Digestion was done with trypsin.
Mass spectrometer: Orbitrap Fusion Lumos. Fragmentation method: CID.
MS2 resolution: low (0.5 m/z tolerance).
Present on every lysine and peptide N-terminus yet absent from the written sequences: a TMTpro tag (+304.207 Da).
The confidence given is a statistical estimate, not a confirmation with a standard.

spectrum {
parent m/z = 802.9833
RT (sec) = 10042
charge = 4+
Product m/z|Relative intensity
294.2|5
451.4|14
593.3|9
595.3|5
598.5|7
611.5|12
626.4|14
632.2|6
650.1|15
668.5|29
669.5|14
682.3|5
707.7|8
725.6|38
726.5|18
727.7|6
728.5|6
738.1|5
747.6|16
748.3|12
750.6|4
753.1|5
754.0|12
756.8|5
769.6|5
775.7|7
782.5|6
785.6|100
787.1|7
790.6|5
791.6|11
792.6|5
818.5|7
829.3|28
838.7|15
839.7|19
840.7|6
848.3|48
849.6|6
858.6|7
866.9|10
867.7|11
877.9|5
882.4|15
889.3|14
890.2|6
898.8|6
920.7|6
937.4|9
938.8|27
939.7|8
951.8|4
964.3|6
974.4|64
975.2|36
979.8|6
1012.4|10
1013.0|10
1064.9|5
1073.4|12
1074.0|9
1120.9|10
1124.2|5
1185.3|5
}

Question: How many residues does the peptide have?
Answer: Its length is 28 residues.

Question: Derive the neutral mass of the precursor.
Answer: 3207.904 Da, found by subtracting 1.00728 from the m/z and multiplying the difference by 4.

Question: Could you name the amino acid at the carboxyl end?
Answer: It is arginine (R).

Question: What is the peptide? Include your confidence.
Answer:
1) HLAWLLHSGVMGAVVAPLTILGGPLLIR: near certain, 98%

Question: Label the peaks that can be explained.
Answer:
593.3,b14+++ or y5-H2O+
598.5,a3+
611.5,y5+
626.4,b3+ or b15+++
650.1,b16+++
668.5,y6+
669.5,y6+ isotope
725.6,y7+
726.5,y7+ isotope
775.7,b11++
791.6,b20+++
838.7,y8+
839.7,b13++
889.3,b14++
938.8,b15++
951.8,y9+
974.4,y20++ or b16++
1012.4,b27+++
1120.9,b19-H2O++

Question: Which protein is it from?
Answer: Growth hormone-inducible transmembrane protein (GHITM, Q9H3K2), residues 190 to 217.

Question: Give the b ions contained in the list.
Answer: b11, b13, b14, b15, b16, b20 and b27.

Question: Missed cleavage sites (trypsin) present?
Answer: No missed sites.

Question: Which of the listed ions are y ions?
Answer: y5, y6, y7, y8 and y9.